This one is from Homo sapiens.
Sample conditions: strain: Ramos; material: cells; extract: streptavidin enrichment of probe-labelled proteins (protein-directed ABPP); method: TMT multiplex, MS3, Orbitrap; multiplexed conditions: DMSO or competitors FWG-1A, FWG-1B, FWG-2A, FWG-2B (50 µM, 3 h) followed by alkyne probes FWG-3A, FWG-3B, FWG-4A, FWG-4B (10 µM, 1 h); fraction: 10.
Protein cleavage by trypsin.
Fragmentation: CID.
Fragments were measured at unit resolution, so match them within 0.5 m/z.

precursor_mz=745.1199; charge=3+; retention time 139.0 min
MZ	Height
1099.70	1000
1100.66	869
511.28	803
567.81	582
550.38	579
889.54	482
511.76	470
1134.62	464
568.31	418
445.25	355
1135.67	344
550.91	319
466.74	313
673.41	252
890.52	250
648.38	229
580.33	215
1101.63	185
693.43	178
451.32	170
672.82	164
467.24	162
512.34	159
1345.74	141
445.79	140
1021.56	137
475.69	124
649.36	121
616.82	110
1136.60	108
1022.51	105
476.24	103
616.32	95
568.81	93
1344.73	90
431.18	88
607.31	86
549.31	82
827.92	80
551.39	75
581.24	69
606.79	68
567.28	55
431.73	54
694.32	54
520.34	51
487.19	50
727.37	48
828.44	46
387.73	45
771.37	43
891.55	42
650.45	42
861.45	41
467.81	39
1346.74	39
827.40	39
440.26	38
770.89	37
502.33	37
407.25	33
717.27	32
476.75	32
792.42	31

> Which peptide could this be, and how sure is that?
[TMTpro]-LMVSGSAALPLPVLEK[TMTpro]
ID confidence: almost certain

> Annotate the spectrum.
445.25 = y5^2+, 451.32 = y1, 511.28 = b8^2+, 549.31 = b2, 550.38 = y7^2+, 567.81 = b9^2+, 580.33 = y2, 581.24 = y2 iso1, 606.79 = y8^2+, 616.82 = b10^2+, 648.38 = b3, 649.36 = b3 iso1, 672.82 = b11^2+, 693.43 = y3, 694.32 = y3 iso1, 770.89 = b13^2+, 827.92 = b14^2+, 861.45 = b6-H2O, 889.54 = y5, 890.52 = y5 iso1, 1021.56 = b8, 1022.51 = b8 iso1, 1099.70 = y7, 1100.66 = y7 iso1, 1134.62 = b9, 1135.67 = b9 iso1, 1344.73 = b11

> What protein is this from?
Malonate--CoA ligase ACSF3, mitochondrial (ACSF3, Q4G176), residues 327 to 342.

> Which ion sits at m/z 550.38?
m/z 550.38 = y7^2+; the last 7 residues (PLPVLEK), charge 2+.

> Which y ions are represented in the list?
y1, y2, y3, y5, y7 and y8.

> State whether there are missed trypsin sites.
No missed cleavages.